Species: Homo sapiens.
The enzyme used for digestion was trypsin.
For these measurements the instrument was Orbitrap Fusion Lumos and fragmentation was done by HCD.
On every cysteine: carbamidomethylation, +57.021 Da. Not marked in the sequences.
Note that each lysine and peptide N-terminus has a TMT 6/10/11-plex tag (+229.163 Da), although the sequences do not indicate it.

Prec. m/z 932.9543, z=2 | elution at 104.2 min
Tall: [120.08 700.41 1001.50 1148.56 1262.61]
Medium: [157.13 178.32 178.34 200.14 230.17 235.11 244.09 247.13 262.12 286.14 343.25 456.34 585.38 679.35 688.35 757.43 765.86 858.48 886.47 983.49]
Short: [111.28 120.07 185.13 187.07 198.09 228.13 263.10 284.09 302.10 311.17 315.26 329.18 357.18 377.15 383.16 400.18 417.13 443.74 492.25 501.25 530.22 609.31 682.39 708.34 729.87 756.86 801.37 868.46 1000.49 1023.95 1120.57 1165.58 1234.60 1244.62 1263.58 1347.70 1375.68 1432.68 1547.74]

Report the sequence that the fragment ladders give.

The precursor ion at m/z 932.9543 carries charge 2+, so its neutral mass is 1863.894 Da.

Starting from a proton (1.007), the b series reads from the N-terminus:
b1 343.25: +342.24 = L/I with the terminal +229.16
b2 456.34: +113.09 = L/I
b3 585.38: +129.04 = E
b4 700.41: +115.03 = D
b5 757.43: +57.02 = G
b6 886.47: +129.04 = E
b7 1001.50: +115.03 = D
b8 1148.56: +147.06 = F
b9 1262.61: +114.05 = N
b(n) 1547.74: +285.13 = a gap that could be E + R, or V + W
From the final b ion to the whole peptide (MH+ minus water): 299.15 = a gap that could be L/I + W

That gives LLEDGEDFN<285.13><299.15>; these steps do not settle the rest. Each L may be isoleucine.

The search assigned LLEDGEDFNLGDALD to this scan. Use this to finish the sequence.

LGD weighs 285.132, for the gap of 285.13.
ALD weighs 299.148, for the gap of 299.15.
Its calculated mass is 1863.894 Da, and the precursor gives 1863.894.

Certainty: confident
Ions assigned: imm. F 120.08 | internal AL-28 157.13 | internal AL 185.13 | internal GE 187.07 | internal NL-28 200.14 | internal NL 228.13 | tag ion 230.17 | internal DF-28 235.11 | internal GDA 244.09 | y2 247.13 | internal FN 262.12 | internal DF 263.10 | internal EDG-18 284.09 | internal LGD 286.14 | internal EDG 302.10 | a1 315.26 | b1 343.25 | internal LGDA 357.18 | internal DFN 377.15 | internal NLGD 400.18 | internal DGED 417.13 | b2 456.34 | b3 585.38 | b4 700.41 | b5 757.43 | a6 858.48 | b6-18 868.46 | b6 886.47 | b7-18 983.49 | b7 1001.50 | a8 1120.57 | b8 1148.56 | b9 1262.61 | b12 1547.74